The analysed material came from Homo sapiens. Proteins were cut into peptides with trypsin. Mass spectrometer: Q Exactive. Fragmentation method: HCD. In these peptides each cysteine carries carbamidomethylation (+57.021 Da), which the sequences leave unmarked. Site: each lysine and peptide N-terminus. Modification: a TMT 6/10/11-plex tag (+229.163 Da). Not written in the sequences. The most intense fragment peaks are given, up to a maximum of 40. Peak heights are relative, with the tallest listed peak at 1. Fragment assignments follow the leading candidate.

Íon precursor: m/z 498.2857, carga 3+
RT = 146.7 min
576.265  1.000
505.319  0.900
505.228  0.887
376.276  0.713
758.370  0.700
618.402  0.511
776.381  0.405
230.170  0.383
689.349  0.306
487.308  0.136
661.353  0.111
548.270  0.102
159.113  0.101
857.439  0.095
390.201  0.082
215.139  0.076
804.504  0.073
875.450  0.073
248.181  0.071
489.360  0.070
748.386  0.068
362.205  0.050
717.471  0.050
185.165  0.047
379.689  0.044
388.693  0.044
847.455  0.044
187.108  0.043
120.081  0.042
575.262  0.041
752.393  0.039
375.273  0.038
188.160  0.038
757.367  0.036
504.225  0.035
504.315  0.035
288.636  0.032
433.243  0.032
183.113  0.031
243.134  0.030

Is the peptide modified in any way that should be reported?
No, none to report.

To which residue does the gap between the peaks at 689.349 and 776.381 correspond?
Here the gap is 87.032, a match for serine (S) with its residue mass of 87.032.

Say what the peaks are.
int SV-28 at 159.113; int SV at 187.108; int LE-28 at 215.139; cleaved tag at 230.170; int LE at 243.134; a1 at 362.205; y1 at 376.276; b1 at 390.201; y2-18 at 487.308; b2 at 505.228; y2 at 505.319; a3 at 548.270; b3 at 576.265; y3 at 618.402; a4 at 661.353; b4 at 689.349; y4 at 717.471; a5 at 748.386; b5-18 at 758.370; b5 at 776.381; y5 at 804.504; a6 at 847.455; b6-18 at 857.439; b6 at 875.450

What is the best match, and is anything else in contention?
CDAISVLEK
Posterior probability: 99%
Close rivals: none found